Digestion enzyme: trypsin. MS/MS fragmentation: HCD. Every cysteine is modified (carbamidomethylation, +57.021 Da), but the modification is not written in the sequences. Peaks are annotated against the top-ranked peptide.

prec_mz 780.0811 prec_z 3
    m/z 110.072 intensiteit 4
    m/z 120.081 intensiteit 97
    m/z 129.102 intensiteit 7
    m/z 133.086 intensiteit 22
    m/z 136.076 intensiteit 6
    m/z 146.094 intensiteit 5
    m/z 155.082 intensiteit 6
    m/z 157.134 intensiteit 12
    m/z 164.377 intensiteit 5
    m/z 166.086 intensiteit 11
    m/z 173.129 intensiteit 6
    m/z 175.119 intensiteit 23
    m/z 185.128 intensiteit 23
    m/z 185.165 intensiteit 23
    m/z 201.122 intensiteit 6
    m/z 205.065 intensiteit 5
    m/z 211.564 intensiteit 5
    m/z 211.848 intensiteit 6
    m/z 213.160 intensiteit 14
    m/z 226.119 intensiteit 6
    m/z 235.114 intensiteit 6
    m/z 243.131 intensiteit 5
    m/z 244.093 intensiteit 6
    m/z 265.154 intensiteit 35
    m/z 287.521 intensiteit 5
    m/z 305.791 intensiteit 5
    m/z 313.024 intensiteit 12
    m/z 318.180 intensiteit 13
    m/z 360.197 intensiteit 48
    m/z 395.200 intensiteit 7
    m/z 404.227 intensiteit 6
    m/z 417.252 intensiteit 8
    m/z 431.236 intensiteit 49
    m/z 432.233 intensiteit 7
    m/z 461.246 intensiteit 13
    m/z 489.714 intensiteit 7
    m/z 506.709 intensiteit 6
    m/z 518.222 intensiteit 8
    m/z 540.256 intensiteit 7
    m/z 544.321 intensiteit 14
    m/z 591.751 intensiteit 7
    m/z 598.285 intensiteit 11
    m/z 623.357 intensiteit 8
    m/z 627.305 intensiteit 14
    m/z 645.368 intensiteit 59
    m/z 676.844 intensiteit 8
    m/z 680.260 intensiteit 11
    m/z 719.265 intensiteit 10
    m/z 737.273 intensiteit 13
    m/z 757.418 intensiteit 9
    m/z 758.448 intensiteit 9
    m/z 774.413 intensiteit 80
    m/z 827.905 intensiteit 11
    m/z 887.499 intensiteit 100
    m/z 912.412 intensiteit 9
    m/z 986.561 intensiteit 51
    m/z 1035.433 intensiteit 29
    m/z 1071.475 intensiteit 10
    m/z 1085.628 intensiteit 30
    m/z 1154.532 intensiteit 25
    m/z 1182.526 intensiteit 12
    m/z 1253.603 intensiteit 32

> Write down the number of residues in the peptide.
The peptide has 22 residues.

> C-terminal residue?
Arginine, symbol R.

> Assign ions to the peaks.
175.119 is y1+ +R | 360.197 is y3+ +GQ | 431.236 is y4+ +A | 544.321 is y5+ +L | 645.368 is y6+ +T | 774.413 is y7+ +E | 887.499 is y8+ +L | 986.561 is y9+ +V | 1085.628 is y10+ +V | 185.128 is b2+ +LA | 1154.532 is b11+ | 1253.603 is b12+ +V | 157.134 is a2+ | 185.165 is int VL-CO | 213.160 is int VL | 243.131 is int LE | 120.081 is F immonium

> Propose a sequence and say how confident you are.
{"LAVDTDTFSFGVVVLETLAGQR": 0.99}

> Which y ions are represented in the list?
y1, y3, y4, y5, y6, y7, y8, y9 and y10.

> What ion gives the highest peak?
m/z 887.499 is due to y8+, that is, the last 8 residues (LETLAGQR), charge 1+.